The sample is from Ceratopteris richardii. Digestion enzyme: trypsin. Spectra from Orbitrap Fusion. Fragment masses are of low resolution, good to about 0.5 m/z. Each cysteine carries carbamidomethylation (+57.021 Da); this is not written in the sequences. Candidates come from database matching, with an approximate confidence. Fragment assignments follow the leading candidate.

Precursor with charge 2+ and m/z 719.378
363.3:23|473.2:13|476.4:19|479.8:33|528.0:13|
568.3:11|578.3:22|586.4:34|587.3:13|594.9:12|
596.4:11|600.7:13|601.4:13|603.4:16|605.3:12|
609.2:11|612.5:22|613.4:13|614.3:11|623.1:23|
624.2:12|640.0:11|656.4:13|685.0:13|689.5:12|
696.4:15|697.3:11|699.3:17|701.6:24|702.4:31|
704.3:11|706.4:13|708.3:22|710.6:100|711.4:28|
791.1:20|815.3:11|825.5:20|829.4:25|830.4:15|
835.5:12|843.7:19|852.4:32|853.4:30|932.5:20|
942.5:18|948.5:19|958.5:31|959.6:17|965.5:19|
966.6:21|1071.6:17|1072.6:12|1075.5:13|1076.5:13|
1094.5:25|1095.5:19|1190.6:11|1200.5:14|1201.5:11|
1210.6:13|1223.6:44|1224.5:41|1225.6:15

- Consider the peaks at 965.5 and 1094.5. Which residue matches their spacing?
  The match is glutamate (E): gap 129.0, residue mass 129.0.

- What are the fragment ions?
  y3 = 363.3, y4 = 476.4, y5 = 623.1, y7 = 852.4, y8 = 965.5, y9 = 1094.5, y10 = 1223.6, y10++ = 612.5, b4 = 473.2, b5 = 586.4, b7 = 815.3, b9 = 1075.5, b10 = 1190.6, y5-H2O = 605.3, y8-NH3 = 948.5, b5-H2O = 568.3, b6-H2O = 696.4, precursor-H2O++ = 710.6, b5 M+1 = 587.3, y5 M+1 = 624.2, y9 M+1 = 1095.5, y10 M+1 = 1224.5

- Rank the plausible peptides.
  1. TLEELQTFLDTK	99%

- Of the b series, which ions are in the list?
  b4, b5, b7, b9 and b10.

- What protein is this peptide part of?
  Rhodanese domain-containing protein (KP509_04G103300, A0A8T2V3K7), residues 321 to 332.